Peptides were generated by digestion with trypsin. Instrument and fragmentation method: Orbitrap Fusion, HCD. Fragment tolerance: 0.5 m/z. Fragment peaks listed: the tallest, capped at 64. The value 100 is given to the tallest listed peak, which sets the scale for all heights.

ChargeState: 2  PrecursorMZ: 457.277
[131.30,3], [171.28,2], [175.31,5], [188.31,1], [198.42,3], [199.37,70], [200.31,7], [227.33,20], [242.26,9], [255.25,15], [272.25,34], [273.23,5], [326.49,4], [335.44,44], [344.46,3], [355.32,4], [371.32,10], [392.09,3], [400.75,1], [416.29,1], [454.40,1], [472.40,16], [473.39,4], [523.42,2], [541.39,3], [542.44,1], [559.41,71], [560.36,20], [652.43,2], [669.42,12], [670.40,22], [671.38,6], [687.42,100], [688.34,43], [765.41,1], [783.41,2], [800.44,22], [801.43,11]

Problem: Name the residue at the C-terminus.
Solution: The residue is arginine (R).

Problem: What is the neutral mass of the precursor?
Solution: Multiplying (m/z − 1.00728) by 2 gives a neutral mass of 912.539 Da.

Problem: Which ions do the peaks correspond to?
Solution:
mz,ion
175.31,y1+
199.37,a2+
227.33,b2+
335.44,y6-H2O++
344.46,y6++
355.32,b3+
541.39,y5-H2O+
559.41,y5+
560.36,y5+ isotope
652.43,b6+
669.42,y6-H2O+
670.40,y6-NH3+
671.38,y6-NH3+ isotope
687.42,y6+
688.34,y6+ isotope
800.44,y7+
801.43,y7+ isotope

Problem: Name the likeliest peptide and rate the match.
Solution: IIKPEASR
Confidence: 0.99
Also possible: none in contention

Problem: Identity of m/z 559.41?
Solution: The signal at m/z 559.41 is annotated y5+: the last 5 residues (PEASR), charge 1+.

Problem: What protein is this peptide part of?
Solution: rRNA methyltransferase 2, mitochondrial (MRM2, Q9UI43), residues 217 to 224.

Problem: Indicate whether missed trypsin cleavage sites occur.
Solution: None.

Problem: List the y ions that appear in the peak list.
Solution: y1, y5, y6 and y7.